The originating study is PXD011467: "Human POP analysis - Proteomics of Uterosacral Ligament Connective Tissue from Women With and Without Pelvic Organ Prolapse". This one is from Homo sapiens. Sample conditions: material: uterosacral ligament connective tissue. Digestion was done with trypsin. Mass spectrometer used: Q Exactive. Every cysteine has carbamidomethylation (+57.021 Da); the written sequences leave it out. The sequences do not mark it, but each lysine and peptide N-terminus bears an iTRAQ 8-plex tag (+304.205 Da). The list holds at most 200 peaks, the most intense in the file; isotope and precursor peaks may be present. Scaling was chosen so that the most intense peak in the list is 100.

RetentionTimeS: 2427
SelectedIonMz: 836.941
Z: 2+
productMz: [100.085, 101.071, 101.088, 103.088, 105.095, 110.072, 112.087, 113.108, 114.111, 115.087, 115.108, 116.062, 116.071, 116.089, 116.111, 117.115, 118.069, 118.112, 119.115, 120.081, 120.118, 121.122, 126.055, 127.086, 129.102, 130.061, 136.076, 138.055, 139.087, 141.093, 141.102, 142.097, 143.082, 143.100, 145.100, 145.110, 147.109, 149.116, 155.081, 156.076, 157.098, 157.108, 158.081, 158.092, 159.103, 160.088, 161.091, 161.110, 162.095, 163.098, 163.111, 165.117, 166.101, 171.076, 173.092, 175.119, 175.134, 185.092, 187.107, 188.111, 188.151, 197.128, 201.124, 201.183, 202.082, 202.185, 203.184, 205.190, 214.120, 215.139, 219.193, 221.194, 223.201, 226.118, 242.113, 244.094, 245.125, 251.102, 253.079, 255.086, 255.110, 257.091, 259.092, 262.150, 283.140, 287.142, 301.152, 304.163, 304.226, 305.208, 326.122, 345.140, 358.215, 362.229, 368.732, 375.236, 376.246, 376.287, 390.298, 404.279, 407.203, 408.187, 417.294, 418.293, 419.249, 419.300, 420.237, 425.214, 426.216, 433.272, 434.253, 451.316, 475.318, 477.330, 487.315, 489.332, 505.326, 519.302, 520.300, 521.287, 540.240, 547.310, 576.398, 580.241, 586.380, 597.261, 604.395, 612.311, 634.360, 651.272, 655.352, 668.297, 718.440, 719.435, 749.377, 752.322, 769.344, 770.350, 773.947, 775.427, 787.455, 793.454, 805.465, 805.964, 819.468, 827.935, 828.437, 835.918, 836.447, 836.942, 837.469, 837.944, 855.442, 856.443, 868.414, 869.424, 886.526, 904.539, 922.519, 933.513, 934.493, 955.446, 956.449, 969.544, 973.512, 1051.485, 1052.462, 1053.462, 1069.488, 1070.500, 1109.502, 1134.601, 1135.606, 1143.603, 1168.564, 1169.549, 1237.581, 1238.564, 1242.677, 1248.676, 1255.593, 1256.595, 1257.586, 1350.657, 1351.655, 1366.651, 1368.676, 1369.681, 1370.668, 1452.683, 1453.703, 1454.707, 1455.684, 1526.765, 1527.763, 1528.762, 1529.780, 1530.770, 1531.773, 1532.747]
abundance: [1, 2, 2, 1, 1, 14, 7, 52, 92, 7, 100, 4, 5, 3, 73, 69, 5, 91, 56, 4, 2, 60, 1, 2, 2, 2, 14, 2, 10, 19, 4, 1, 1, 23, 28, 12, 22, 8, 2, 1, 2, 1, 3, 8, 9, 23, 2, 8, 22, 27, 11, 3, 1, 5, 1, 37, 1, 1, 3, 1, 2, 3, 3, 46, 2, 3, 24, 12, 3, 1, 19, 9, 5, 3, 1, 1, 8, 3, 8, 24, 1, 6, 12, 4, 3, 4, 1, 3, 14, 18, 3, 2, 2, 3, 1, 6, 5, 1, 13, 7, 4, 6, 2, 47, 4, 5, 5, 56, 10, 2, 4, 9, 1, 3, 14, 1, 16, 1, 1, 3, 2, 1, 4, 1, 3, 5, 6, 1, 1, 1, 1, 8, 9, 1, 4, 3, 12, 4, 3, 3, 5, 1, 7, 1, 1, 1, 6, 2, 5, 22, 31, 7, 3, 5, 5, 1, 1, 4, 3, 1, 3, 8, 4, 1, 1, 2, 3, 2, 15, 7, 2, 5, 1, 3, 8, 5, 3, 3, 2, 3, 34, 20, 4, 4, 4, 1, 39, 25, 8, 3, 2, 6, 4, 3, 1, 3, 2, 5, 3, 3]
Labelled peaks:
175.119	y1
262.150	y2
425.214	y3
540.240	y4
597.261	y5
668.297	y6
769.344	y7
868.414	y8
955.446	y9
1069.488	y10
1168.564	y11
1255.593	y12
418.293	b1
505.326	b2
604.395	b3
718.440	b4
805.465	b5
904.539	b6
1248.676	b10
157.108	y1-H2O
158.092	y1-NH3
245.125	y2-NH3
407.203	y3-H2O
408.187	y3-NH3
580.241	y5-NH3
651.272	y6-NH3
752.322	y7-NH3
1051.485	y10-H2O
1052.462	y10-NH3
1237.581	y12-H2O
1238.564	y12-NH3
487.315	b2-H2O
586.380	b3-H2O
787.455	b5-H2O
886.526	b6-H2O
390.298	a1
477.330	a2
576.398	a3
827.935	parent-H2O^2
828.437	parent-NH3^2
836.942	parent^2
244.094	int AGD
283.140	int SVN-H2O
301.152	int SVN
345.140	int TAGD
112.087	R-NH3 immonium
136.076	Y immonium
113.108	reporter ion
114.111	reporter ion
115.108	reporter ion
116.111	reporter ion
117.115	reporter ion
118.112	reporter ion
119.115	reporter ion
120.118	reporter ion
121.122	reporter ion
419.300	b1 iso1
426.216	y3 iso1
770.350	y7 iso1
869.424	y8 iso1
956.449	y9 iso1
1053.462	y10-NH3 iso1
1070.500	y10 iso1
1256.595	y12 iso1
First choice: LSVNSVTAGDYSR
How sure: very strong
Other contenders: none
Formula: C64[13C]7H117N20[15N]O25
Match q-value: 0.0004